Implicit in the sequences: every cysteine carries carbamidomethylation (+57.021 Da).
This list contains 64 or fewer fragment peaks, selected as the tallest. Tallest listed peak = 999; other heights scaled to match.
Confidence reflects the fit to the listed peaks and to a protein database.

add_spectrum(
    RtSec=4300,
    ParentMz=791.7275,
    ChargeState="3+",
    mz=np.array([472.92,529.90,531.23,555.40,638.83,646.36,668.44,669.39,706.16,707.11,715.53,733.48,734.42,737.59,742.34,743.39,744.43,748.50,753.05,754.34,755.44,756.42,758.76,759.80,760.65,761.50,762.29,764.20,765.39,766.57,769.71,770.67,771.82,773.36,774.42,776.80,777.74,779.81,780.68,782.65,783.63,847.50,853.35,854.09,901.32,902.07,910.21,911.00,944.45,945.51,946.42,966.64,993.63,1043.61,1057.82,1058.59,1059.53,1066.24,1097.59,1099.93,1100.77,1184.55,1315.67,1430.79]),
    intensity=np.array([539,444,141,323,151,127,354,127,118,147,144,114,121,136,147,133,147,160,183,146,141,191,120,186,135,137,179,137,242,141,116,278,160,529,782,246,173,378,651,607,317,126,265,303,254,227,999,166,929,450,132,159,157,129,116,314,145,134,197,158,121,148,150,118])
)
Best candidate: IEQAILNSDLSMNPSNDGSVIR
Match confidence: 0.99
PTMs: none
Molecular formula: C98H165N29O37S
Calculated monoisotopic mass: 2372.1642 Da
Share of listed intensity explained: 43%
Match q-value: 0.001
Organism: Borreliella burgdorferi
Observed mass: 2372.161 Da
Peak labels: 472.92 y9++; 529.90 y10++; 531.23 y5+; 555.40 b5+; 638.83 y12++; 646.36 y6+; 668.44 b6+; 669.39 b6+ isotope; 715.53 b13++; 753.05 y14++; 764.20 b14++; 847.50 y8+; 853.35 y16++; 910.21 y17++; 944.45 y9+; 945.51 y9+ isotope; 966.64 y18++; 1043.61 b20++; 1058.59 y10+; 1059.53 y10+ isotope; 1066.24 y20++; 1097.59 b10+; 1315.67 b12+

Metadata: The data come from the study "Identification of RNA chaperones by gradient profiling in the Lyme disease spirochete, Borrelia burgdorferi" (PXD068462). The sample was taken from Borreliella burgdorferi. Gradient profiling of Borrelia burgdorferi lysate on a glycerol gradient to find RNA-binding proteins that co-sediment with small RNAs and nascent mRNAs. Proteins in each gradient fraction of one lysate were identified by label-free LC-MS/MS; candidate proteins were then tested for RNA chaperone activity in vitro. Sample conditions: run type: fraction series; strain: B31-5A4; material: cell lysate; medium: BSK-II medium; extract: glycerol gradient 10-40% fraction; fraction: fraction 1. Enzyme used for proteolysis: trypsin. Run on LTQ Orbitrap Velos, fragmented with CID. Low-resolution MS/MS; allow 0.5 m/z on fragment masses.